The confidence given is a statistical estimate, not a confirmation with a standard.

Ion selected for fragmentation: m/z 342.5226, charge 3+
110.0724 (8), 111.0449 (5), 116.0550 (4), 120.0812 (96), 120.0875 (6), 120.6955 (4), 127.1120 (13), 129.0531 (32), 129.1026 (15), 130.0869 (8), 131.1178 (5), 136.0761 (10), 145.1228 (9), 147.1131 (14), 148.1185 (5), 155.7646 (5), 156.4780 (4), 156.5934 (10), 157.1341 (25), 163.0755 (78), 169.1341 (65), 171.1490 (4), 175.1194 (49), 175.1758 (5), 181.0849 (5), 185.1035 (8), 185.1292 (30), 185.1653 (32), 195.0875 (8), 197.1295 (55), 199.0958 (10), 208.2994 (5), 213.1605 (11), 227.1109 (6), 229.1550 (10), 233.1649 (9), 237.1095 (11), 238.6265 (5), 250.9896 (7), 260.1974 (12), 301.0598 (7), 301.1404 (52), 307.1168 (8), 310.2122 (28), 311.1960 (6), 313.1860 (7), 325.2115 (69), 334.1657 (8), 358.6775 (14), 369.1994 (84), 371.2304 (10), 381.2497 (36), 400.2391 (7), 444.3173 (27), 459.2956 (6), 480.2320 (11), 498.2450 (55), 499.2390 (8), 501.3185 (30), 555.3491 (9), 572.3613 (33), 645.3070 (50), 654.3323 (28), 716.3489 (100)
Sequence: PVIAFQ(deam)GHR, probability 0.99
Modifications: deamidation on Q6; Theoretical neutral mass: 1024.5454 Da; Matched intensity: 55%; Cleavages seen: 7 of 8; Source protein: RNA polymerase II elongation factor ELL3 (ELL3, Q9HB65); Residues: 47-55; Precursor neutral mass: 1024.546 Da; Stretches of unproven order: P1-V2
Identified fragments:
110.0724 8 imm. H
111.0449 5 unassigned
116.0550 4 unassigned
120.0812 96 imm. F
120.0875 6 unassigned
120.6955 4 unassigned
127.1120 13 unassigned
129.0531 32 unassigned
129.1026 15 unassigned
130.0869 8 unassigned
131.1178 5 unassigned
136.0761 10 unassigned
145.1228 9 unassigned
147.1131 14 unassigned
148.1185 5 unassigned
155.7646 5 unassigned
156.4780 4 unassigned
156.5934 10 y2++
157.1341 25 int IA-CO
163.0755 78 unassigned
169.1341 65 a2
171.1490 4 unassigned
175.1194 49 y1
175.1758 5 unassigned
181.0849 5 unassigned
185.1035 8 y3++
185.1292 30 int IA
185.1653 32 int VI-CO
195.0875 8 int GH
197.1295 55 b2
199.0958 10 unassigned
208.2994 5 unassigned
213.1605 11 int VI
227.1109 6 unassigned
229.1550 10 unassigned
233.1649 9 unassigned
237.1095 11 unassigned
238.6265 5 unassigned
250.9896 7 unassigned
260.1974 12 unassigned
301.0598 7 unassigned
301.1404 52 unassigned
307.1168 8 unassigned
310.2122 28 b3
311.1960 6 unassigned
313.1860 7 unassigned
325.2115 69 unassigned
334.1657 8 unassigned
358.6775 14 y6++
369.1994 84 y3
371.2304 10 unassigned
381.2497 36 b4
400.2391 7 unassigned
444.3173 27 unassigned
459.2956 6 unassigned
480.2320 11 y4-H2O
498.2450 55 y4
499.2390 8 unassigned
501.3185 30 unassigned
555.3491 9 unassigned
572.3613 33 unassigned
645.3070 50 y5
654.3323 28 unassigned
716.3489 100 y6

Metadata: Sample species: Homo sapiens. The proteins were cleaved with trypsin. Fragmentation mode: HCD.